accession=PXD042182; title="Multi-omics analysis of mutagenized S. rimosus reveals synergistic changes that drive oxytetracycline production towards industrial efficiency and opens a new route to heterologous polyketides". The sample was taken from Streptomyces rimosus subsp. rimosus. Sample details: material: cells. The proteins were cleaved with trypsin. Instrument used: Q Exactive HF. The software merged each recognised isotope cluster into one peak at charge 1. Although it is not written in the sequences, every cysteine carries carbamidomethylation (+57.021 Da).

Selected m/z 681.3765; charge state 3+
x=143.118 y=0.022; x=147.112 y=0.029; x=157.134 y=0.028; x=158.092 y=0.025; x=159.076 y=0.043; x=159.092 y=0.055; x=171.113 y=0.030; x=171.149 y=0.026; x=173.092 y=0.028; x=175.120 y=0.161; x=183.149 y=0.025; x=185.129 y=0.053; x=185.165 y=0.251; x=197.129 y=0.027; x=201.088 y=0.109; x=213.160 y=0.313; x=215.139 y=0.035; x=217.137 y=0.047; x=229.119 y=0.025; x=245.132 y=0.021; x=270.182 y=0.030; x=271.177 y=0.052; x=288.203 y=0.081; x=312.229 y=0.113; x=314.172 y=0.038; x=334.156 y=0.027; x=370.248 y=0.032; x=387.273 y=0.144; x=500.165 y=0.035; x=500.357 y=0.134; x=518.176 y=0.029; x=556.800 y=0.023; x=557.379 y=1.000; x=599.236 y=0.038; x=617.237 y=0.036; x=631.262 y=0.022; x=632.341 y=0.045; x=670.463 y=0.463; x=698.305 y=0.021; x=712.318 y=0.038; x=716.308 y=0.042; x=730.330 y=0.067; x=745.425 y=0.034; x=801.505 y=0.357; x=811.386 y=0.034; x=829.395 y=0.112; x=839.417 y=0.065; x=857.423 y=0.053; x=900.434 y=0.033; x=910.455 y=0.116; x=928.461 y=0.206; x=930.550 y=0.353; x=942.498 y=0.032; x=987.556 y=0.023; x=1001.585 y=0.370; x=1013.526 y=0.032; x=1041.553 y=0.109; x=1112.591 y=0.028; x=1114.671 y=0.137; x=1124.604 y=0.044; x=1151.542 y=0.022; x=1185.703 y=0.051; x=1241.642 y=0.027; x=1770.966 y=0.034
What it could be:
- VLVVDDDTALAEMLGIVLR, probability 0.99
Formula: C90H156N22O29S | Theoretical neutral mass: 2041.1129 Da | Precursor error: -2.6 ppm | Cleavages seen: 13 of 18 | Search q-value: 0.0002 | Protein match: DNA-binding response regulator MtrA (mtrA, A0ABY3Z6S1) | Location: 5-23 | Neutral mass: 2041.108 Da
Fragment matches:
y1+: 175.120
y2+: 288.203
y3+: 387.273
y4+: 500.357
y5+: 557.379
y6+: 670.463
y7+: 801.505
y8+: 930.550
y9+: 1001.585
y10+: 1114.671
y11+: 1185.703
b2+: 213.160
b3+: 312.229
b8+: 857.423
b9+: 928.461
b10+: 1041.553
b11+: 1112.591
y1-NH3+: 158.092
y2-NH3+: 271.177
y3-NH3+: 370.248
b8-H2O+: 839.417
b9-H2O+: 910.455
a2+: 185.165
LG-CO internal: 143.118
AL-CO internal: 157.134
LG internal: 171.113
TA internal: 173.092
AL internal: 185.129
AE internal: 201.088
ML-CO internal: 217.137
ML internal: 245.132
GIV internal: 270.182
VVD internal: 314.172